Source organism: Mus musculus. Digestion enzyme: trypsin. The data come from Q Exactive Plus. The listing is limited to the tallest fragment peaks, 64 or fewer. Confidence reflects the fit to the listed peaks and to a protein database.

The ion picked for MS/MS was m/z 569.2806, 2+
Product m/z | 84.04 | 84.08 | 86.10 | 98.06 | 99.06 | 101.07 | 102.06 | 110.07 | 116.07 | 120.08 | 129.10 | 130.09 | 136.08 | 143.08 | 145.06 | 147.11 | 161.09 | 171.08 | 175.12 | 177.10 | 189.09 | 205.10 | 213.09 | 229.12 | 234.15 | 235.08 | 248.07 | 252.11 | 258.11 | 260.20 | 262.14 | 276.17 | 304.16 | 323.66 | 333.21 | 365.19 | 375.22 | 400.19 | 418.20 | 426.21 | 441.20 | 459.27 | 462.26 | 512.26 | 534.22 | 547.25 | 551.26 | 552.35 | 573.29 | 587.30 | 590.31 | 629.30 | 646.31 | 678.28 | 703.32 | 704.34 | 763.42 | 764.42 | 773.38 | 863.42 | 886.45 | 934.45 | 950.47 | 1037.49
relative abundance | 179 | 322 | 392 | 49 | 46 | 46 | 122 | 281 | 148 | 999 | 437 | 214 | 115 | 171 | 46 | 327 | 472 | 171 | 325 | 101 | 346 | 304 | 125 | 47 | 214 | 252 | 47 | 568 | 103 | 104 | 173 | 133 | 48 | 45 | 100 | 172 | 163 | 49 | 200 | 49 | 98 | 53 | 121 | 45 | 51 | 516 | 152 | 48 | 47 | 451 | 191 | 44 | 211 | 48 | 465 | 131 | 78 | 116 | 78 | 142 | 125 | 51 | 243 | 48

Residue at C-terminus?
The residue is lysine (K).

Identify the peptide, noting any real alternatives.
NHIADPDIDK
Estimated probability: 99%
Alternatives: none close

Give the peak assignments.
immonium K-NH3 (84.08) | immonium L/I (86.10) | immonium H (110.07) | y1-H2O (129.10) | y1-NH3 (130.09) | y1 (147.11) | b2-NH3 (235.08) | b2 (252.11) | y2 (262.14) | b3 (365.19) | y3 (375.22) | int DPDI (441.20) | y9++ (512.26) | b5 (551.26) | y5 (587.30) | y8 (886.45)
Looks chimeric with: TSSC[Carbamidomethyl]LQEVSK, charge 2, m/z 569.77; its peaks: b2 (189.09) | y2 (234.15) | y3 (333.21) | y4 (462.26) | y5 (590.31) | y8 (950.47) | y9 (1037.49)